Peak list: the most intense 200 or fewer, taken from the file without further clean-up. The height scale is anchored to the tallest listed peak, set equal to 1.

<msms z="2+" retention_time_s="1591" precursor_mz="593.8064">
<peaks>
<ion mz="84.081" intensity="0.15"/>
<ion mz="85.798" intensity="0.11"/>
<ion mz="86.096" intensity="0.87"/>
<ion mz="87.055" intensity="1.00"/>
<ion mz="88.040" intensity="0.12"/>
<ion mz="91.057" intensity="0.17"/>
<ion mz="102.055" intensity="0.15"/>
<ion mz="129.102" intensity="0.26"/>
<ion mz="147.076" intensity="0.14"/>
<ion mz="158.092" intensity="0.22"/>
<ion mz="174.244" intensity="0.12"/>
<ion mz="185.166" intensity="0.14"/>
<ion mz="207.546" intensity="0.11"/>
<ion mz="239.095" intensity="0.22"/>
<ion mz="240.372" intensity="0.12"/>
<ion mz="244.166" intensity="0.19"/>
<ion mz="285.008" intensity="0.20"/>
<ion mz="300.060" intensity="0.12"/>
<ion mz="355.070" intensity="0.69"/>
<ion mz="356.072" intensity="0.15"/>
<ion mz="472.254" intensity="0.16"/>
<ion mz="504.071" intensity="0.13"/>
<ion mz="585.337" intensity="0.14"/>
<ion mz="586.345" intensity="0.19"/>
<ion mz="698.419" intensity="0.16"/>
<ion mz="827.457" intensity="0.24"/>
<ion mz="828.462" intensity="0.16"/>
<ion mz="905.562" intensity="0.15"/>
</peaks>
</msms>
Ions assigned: 244.166 -> y2, 472.254 -> y4, 585.337 -> y5, 698.419 -> y6, 827.457 -> y7, 129.102 -> y1-H2O, 147.076 -> a2, 84.081 -> Imm-K-NH3, 86.096 -> Imm-L/I, 87.055 -> Imm-N, 102.055 -> Imm-E, 828.462 -> y7 13C
Peptide call: SSNAEILNNPK, probability 0.99
Modified residues: none; Calculated monoisotopic mass: 1185.5990 Da; Mass error: -0.6 ppm; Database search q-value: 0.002; Source protein: Ribonuclease J (rnj, P56185); Protein's organism: Helicobacter pylori; Precursor neutral mass: 1185.598 Da

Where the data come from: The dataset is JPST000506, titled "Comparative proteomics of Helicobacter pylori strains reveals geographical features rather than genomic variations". Conditions of this sample: organism: Helicobacter pylori. Protease used: trypsin.